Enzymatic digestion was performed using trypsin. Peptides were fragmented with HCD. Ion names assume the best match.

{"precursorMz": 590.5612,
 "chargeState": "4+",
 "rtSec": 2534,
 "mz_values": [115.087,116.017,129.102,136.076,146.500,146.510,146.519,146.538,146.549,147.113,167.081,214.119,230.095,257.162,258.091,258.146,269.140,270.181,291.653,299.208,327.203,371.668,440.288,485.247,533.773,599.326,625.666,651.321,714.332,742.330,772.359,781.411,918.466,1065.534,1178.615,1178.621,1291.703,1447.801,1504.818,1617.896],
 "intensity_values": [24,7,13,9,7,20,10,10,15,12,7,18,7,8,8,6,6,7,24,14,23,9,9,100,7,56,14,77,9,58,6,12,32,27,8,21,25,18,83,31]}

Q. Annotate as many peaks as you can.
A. {"485.247": "b4", "1504.818": "y13", "742.330": "b6", "918.466": "y7", "1617.896": "y14", "1065.534": "y8", "1291.703": "y10", "291.653": "b5(2+)", "327.203": "internal IGGV", "1178.621": "y9", "214.119": "internal VN", "1447.801": "y12", "625.666": "y16(3+)", "129.102": "y1-H2O", "781.411": "y6", "147.113": "y1", "714.332": "a6", "136.076": "imm Y", "371.668": "b6(2+)", "257.162": "y2-H2O", "258.091": "internal PC[Carbamidomethyl]", "270.181": "internal GVI", "230.095": "internal PC[Carbamidomethyl]-CO", "258.146": "y2-NH3"}

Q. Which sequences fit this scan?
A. DRVNPC[Carbamidomethyl]IGGVILFHETLYQK (99%)

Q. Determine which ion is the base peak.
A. Peak m/z 485.247 -> b4: the first 4 residues (DRVN), charge 1+.

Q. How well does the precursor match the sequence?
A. Compared with the calculated m/z (590.5611), the error amounts to +0.1 ppm.

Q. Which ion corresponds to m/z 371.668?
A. m/z 371.668 is due to b6(2+), that is, the first 6 residues (DRVNPC), charge 2+.